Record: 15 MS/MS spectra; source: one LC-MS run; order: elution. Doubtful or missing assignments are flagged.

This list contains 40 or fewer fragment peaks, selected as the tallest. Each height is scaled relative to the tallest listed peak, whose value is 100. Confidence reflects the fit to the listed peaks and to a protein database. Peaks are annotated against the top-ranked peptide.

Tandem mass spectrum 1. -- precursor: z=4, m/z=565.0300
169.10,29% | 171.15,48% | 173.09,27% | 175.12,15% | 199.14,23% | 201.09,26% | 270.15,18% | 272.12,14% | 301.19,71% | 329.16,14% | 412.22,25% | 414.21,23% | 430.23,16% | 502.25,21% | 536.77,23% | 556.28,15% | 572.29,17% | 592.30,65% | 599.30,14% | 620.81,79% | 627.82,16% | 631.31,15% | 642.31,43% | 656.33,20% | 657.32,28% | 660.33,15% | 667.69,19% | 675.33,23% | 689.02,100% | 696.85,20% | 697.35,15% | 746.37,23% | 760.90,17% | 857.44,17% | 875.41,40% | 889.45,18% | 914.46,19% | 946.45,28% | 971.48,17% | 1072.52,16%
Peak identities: 301.19 y3, 430.23 y4, 642.31 y6, 414.21 y7^2, 914.46 y8, 971.48 y9, 1072.52 y10, 536.77 y10^2, 572.29 y11^2, 620.81 y12^2, 656.33 y13^2, 675.33 b7, 746.37 b8, 875.41 b9, 946.45 b10, 412.22 y4-H2O, 169.10 b2-NH3, 556.28 b6-H2O, 657.32 b7-H2O, 329.16 b7-H2O^2, 173.09 int TA, 201.09 int AE, 270.15 int PAT, 272.12 int AEA
Interpretation: KGEGTTTAEAAPATGSK[Carbamidomethyl]PDEPGK
Confidence: leaning, 70%

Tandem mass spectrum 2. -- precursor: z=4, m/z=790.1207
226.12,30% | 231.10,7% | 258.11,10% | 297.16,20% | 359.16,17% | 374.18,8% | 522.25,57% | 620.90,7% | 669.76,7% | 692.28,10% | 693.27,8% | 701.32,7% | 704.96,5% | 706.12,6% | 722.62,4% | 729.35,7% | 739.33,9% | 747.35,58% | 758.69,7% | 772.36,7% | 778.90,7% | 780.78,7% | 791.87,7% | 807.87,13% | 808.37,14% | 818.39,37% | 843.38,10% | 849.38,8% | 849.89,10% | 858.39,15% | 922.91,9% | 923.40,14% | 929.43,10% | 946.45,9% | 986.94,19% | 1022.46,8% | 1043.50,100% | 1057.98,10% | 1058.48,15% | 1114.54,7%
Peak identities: 747.35 y7, 374.18 y7^2, 818.39 y8, 946.45 y9, 1043.50 y10, 522.25 y10^2, 929.43 y19^2, 772.36 y30^4, 258.11 b3, 359.16 b4, 1114.54 b10, 807.87 b16^2, 858.39 b17^2, 922.91 b18^2, 986.94 b19^2, 1022.46 b20^2, 1057.98 b21^2, 849.38 b17-H2O^2, 226.12 int PQ, 231.10 int ET, 297.16 int APQ, 808.37 b16^2 isotope, 849.89 b17-H2O^2 isotope, 1058.48 b21^2 isotope
Interpretation: AGETPSEEK[Carbamidomethyl]KGEGDAATEQAAPQAPASSEEK
Confidence: doubtful, 20%
Other candidates: AGETPSEEKK[Carbamidomethyl]GEGDAATEQAAPQAPASSEEK, doubtful, 10%
These differ only in where the modification sits.

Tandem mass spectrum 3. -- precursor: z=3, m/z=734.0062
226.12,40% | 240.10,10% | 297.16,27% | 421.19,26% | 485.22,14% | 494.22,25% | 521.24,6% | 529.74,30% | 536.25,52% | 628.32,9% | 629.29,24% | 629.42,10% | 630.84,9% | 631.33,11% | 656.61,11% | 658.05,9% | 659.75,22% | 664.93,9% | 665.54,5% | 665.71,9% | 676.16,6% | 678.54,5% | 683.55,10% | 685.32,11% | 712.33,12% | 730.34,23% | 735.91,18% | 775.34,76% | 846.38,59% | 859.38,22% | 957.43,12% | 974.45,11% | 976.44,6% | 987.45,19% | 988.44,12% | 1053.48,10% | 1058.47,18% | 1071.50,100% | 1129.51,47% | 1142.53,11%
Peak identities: 775.34 y7, 846.38 y8, 974.45 y9, 1071.50 y10, 536.25 y10^2, 1142.53 y11, 629.29 b7, 730.34 b8, 859.38 b9, 987.45 b10, 494.22 b10^2, 1058.47 b11, 529.74 b11^2, 1129.51 b12, 957.43 y9-NH3, 1053.48 y10-H2O, 297.16 b3-H2O, 712.33 b8-H2O, 421.19 b9-H2O^2, 485.22 b10-H2O^2, 521.24 b11-NH3^2, 226.12 int PQ
Interpretation: KGEGDAATEQAAPQAPAS[Formyl]SEEK
Confidence: doubtful, 20%
Other candidates: KGEGDAATEQAAPQAPASS[Formyl]EEK, doubtful, 20%
These differ only in where the modification sits.

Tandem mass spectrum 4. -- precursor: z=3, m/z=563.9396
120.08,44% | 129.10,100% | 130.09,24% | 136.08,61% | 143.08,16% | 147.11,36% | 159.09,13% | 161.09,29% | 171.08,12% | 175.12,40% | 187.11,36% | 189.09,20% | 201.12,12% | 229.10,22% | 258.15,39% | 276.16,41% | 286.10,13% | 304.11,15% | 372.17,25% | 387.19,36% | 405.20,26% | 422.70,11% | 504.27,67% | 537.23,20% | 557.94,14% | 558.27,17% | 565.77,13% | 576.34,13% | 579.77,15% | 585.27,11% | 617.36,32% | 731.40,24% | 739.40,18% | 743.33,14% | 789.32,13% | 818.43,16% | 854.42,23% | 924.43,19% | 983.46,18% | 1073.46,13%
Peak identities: 147.11 y1, 276.16 y2, 405.20 y3, 504.27 y4, 731.40 y6, 818.43 y7, 743.33 b6, 372.17 b6^2, 1073.46 b9, 537.23 b9^2, 129.10 y1-H2O, 130.09 y1-NH3, 258.15 y2-H2O, 387.19 y3-H2O, 585.27 b10-NH3^2, 229.10 a2, 557.94 parent-H2O^3, 558.27 parent-NH3^3
Interpretation: C[Pyro-carbamidomethyl]LKKDDESNLVEEK
Confidence: leaning, 70%

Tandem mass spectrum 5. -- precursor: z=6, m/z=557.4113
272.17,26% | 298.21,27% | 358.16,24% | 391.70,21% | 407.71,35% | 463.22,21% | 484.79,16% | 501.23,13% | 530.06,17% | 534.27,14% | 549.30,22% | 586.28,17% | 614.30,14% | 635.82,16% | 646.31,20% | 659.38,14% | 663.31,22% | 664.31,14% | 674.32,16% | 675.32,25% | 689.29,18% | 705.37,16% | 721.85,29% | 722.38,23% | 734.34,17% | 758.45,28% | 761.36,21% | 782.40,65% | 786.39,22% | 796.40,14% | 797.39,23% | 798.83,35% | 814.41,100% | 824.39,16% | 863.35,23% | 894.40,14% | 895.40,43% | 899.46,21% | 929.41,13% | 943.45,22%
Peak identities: 501.23 y4, 614.30 y5, 782.40 y7, 391.70 y7^2, 929.41 y16^2, 798.83 b14^2, 863.35 b15^2
Interpretation: GPPQQHGHHNEFDDEFEDDDPLPAIGHC[Carbamidomethyl]K picked at isotope +1
Confidence: tentative, 60%

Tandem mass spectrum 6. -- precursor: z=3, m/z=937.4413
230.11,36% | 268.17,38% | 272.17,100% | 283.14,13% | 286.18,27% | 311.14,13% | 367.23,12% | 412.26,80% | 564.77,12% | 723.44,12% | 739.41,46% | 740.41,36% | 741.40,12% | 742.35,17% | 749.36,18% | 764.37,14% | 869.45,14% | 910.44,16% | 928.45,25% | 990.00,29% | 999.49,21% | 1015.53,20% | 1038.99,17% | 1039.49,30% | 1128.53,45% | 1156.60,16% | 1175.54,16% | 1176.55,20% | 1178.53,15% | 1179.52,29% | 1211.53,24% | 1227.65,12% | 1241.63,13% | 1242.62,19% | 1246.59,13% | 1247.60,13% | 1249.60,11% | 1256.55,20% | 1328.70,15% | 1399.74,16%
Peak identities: 412.26 y4, 723.44 y7, 1038.99 y18^2, 230.11 b2, 990.00 y18-H3PO4^2, 1039.49 y18^2 isotope
Interpretation: TQYNQVPSEDFERTPQS[Phospho]PTLPPAK
Confidence: tentative, 45%
Other candidates: TQYNQVPSEDFERT[Phospho]PQSPTLPPAK, doubtful, 5%
These differ only in where the modification sits.

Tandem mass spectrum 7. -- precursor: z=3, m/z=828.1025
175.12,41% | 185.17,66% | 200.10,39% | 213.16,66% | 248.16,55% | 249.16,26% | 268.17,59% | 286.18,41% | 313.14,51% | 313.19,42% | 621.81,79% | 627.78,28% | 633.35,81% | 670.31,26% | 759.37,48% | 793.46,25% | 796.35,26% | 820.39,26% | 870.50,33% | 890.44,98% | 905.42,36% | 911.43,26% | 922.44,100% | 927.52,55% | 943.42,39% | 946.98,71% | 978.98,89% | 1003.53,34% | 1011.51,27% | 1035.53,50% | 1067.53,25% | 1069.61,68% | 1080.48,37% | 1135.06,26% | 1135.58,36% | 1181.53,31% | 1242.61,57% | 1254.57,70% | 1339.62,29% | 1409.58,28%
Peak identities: 175.12 y1, 633.35 y10^2, 922.44 y15^2, 978.98 y16^2, 1035.53 y17^2, 213.16 b2, 890.44 y15-CH4SO^2, 946.98 y16-CH4SO^2, 1003.53 y17-CH4SO^2, 185.17 a2, 313.19 int LAQ
Interpretation: VLAQLLGM[Oxidation]VC[Carbamidomethyl]DVRPQVHPNYR picked at isotope +1
Confidence: fairly confident, 90%

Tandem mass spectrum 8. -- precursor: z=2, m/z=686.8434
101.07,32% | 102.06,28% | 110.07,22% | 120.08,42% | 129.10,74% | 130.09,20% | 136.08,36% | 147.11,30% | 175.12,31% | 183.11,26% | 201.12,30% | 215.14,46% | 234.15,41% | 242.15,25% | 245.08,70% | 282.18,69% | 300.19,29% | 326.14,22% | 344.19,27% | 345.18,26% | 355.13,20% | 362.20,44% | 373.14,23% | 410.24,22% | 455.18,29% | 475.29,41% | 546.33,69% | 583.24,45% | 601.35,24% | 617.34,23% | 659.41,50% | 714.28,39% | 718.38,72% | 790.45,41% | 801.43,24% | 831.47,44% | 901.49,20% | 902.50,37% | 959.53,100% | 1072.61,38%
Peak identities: 147.11 y1, 234.15 y2, 362.20 y3, 475.29 y4, 546.33 y5, 659.41 y6, 790.45 y7, 326.14 b3, 455.18 b4, 583.24 b5, 714.28 b6, 129.10 y1-H2O, 130.09 y1-NH3, 344.19 y3-H2O, 345.18 y3-NH3, 901.49 y8-NH3, 102.06 a1, 201.12 a2, 355.13 int D[Dehydrated]EQ, 101.07 imm. Q
Interpretation: EVD[Dehydrated]EQMLAIQSK
Confidence: tentative, 50%
Other candidates: EVDE[Dehydrated]QMLAIQSK, doubtful, 20%; E[Dehydrated]VDEQMLAIQSK, doubtful, 15%
These differ only in where the modification sits.

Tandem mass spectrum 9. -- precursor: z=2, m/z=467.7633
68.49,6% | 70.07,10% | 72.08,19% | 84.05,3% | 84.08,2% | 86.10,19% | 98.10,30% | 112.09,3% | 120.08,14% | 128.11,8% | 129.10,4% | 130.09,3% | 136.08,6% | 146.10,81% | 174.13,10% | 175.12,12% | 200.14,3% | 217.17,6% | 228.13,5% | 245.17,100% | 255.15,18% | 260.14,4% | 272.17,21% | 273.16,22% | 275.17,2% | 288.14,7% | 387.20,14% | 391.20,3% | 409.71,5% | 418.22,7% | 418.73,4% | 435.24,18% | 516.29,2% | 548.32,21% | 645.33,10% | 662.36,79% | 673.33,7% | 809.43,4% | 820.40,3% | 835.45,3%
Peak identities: 175.12 y1, 272.17 y2, 435.24 y3, 548.32 y4, 662.36 y5, 809.43 y6, 273.16 b2, 387.20 b3, 645.33 b5-H2O, 98.10 a1, 245.17 a2, 200.14 int NL-CO, 228.13 int NL, 391.20 int NLY, 70.07 imm. P, 72.08 imm. V, 86.10 imm. L/I, 112.09 imm. R-NH3, 120.08 imm. F, 136.08 imm. Y
Interpretation: [Delta:H(2)C(2)]-VFNLYPR
Confidence: fairly confident, 85%

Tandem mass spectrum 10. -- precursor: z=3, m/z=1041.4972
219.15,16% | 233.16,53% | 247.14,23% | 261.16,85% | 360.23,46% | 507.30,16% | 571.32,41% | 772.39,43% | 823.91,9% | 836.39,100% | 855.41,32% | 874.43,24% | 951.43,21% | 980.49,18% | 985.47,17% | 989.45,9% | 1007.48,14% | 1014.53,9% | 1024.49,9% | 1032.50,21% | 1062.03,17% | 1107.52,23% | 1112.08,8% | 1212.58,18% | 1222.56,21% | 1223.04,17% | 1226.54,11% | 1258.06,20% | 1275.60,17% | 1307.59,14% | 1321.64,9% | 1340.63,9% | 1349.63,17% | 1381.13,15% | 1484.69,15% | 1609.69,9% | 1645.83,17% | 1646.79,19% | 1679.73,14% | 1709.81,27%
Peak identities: 836.39 y7, 951.43 y8, 1107.52 y10, 1484.69 y13, 1709.81 y15, 855.41 y15^2, 1258.06 y22^2, 1307.59 y23^2, 1381.13 y24^2, 261.16 b2, 360.23 b3, 507.30 b4, 1007.48 b17^2, 772.39 y7-CH4SO, 1645.83 y15-CH4SO, 1275.60 y23-CH4SO^2, 233.16 a2, 219.15 int VF-CO, 247.14 int VF
Interpretation: FLVFVANFDENDPKTFEGVDPQTTSM[Oxidation]R picked at isotope +2
Confidence: fairly confident, 90%

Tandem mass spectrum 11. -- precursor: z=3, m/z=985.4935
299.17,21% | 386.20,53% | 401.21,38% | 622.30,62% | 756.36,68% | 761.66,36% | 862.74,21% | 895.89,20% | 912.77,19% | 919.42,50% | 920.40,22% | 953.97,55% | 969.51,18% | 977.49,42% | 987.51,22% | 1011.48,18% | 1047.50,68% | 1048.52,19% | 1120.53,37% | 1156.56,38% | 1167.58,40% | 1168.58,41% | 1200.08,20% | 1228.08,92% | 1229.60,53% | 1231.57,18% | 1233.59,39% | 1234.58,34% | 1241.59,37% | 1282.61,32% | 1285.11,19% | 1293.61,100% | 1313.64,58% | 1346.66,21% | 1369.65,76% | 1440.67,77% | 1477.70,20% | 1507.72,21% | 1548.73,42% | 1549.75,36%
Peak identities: 401.21 y3, 756.36 y6, 919.42 y7, 1233.59 y10, 1346.66 y11, 1477.70 y12, 1548.73 y13, 953.97 y17^2, 1011.48 y18^2, 1120.53 y20^2, 1228.08 y23^2, 386.20 b4, 1047.50 b11, 299.17 int LQG
Interpretation: SLQGLGSAFADTSGIAMIADKYPEEPER picked at isotope +1
Confidence: fairly confident, 90%

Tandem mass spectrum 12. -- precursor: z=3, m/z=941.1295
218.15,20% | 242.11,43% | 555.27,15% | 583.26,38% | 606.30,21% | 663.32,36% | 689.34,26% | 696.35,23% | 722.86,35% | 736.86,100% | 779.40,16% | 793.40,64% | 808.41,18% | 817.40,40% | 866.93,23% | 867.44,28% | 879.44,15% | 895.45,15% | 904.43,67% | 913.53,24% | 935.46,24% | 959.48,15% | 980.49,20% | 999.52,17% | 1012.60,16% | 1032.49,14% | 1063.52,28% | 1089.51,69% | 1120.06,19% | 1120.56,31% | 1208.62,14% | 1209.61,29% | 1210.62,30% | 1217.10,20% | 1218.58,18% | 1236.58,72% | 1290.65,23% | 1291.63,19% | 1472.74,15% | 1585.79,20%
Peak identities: 218.15 y2, 689.34 y6, 817.40 y8, 904.43 y9, 1032.49 y10, 1089.51 y11, 1236.58 y12, 1063.52 y19^2, 1120.06 y20^2, 1217.10 y22^2, 242.11 b3, 583.26 b6, 696.35 b7, 999.52 b9, 606.30 b11^2, 663.32 b12^2, 736.86 b13^2, 1585.79 b14, 793.40 b14^2, 866.93 b15^2, 895.45 b16^2, 959.48 b17^2, 1218.58 y12-H2O, 555.27 a6, 935.46 parent-NH3^3, 867.44 b15^2 isotope, 1120.56 y20^2 isotope
Interpretation: [Delta:H(2)C(2)]-SGAFGHLFRPDNFIFGQSGAGNNWAK
Confidence: fairly confident, 85%

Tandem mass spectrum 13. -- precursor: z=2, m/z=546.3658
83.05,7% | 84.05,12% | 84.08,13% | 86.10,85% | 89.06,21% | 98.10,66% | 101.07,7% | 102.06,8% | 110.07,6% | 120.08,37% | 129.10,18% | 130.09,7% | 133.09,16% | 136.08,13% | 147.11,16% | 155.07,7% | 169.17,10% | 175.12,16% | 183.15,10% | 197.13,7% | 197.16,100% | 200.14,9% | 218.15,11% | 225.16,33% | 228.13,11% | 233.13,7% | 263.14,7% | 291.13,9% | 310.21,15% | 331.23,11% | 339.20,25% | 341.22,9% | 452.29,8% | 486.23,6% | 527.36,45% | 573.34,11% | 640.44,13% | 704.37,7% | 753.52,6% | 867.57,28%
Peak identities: 147.11 y1, 218.15 y2, 331.23 y3, 527.36 y5, 640.44 y6, 753.52 y7, 867.57 y8, 225.16 b2, 339.20 b3, 452.29 b4, 129.10 y1-H2O, 130.09 y1-NH3, 200.14 y2-H2O, 98.10 a1, 197.16 a2, 197.13 int PV, 228.13 int NI, 310.21 int IPV, 341.22 int NII, 84.08 imm. K-NH3, 86.10 imm. L/I
Interpretation: [Delta:H(2)C(2)]-VVNIIPVIAK
Confidence: fairly confident, 85%

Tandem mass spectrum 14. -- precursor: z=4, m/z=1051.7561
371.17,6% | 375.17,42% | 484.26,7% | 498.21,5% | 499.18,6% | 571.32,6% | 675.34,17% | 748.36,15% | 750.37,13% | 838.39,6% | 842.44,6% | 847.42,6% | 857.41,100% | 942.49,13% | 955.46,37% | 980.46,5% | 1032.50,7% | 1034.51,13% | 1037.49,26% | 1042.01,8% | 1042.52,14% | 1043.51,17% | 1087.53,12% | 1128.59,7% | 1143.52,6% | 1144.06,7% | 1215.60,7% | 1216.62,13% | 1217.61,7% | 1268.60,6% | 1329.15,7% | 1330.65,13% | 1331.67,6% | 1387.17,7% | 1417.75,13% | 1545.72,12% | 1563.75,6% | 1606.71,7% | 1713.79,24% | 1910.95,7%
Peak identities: 498.21 y3, 748.36 y5, 847.42 y6, 1128.59 y9, 1330.65 y11, 1713.79 y15, 857.41 y15^2, 955.46 y17^2, 1087.53 y19^2, 1144.06 y20^2, 1329.15 y23^2, 375.17 b3, 842.44 b8, 1545.72 b14, 371.17 int PC[Carbamidomethyl]L, 484.26 int PC[Carbamidomethyl]LI, 499.18 int PGNDD
Interpretation: M[Oxidation]NIPTVGIVDTNC[Carbamidomethyl]NPC[Carbamidomethyl]LITYPVPGNDDSPLAVHLYC[Carbamidomethyl]R picked at isotope +2
Confidence: leaning, 80%

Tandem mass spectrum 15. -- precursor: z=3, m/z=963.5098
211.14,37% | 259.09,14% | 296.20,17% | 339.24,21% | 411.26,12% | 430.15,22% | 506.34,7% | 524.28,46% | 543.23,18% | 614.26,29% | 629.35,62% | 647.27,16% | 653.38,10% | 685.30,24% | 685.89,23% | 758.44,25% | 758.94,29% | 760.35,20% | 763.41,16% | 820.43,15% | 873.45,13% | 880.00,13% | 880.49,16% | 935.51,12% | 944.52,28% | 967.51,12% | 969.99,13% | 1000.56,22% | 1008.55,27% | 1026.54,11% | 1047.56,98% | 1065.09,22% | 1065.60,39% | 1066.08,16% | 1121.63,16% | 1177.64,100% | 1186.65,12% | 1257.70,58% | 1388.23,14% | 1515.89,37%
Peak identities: 763.41 y7, 820.43 y8, 967.51 y9, 1177.64 y11, 653.38 y12^2, 1515.89 y14, 758.44 y14^2, 880.00 y17^2, 944.52 y18^2, 1008.55 y19^2, 1065.09 y20^2, 1121.63 y21^2, 1388.23 y25^2, 647.27 b5, 760.35 b6, 873.45 b7, 935.51 y18-H2O^2, 1026.54 b18-NH3^2, 339.24 int PLK, 758.94 y14^2 isotope, 880.49 y17^2 isotope, 1065.60 y20^2 isotope
Interpretation: IGEW[Dioxidation]ELIQESGVPLKPLFGPGYTGIR
Confidence: doubtful, 35%

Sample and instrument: Species listed for the study: Homo sapiens and Mus musculus. PSD fractionation (sucrose/Triton/deoxycholate) or antibody immunoprecipitation from cortex lysate; SDS-PAGE, gel slices trypsin-digested, peptides extracted, stage-tip desalting; nanoLC (EASY-nLC1200) on Q Exactive Plus Orbitrap. Sample details: strain: hiPSC-derived induced neurons; material: induced neurons; time: 3 weeks; extract: postsynaptic density fraction. Proteolytic enzyme: trypsin. How were the ions fragmented? By HCD.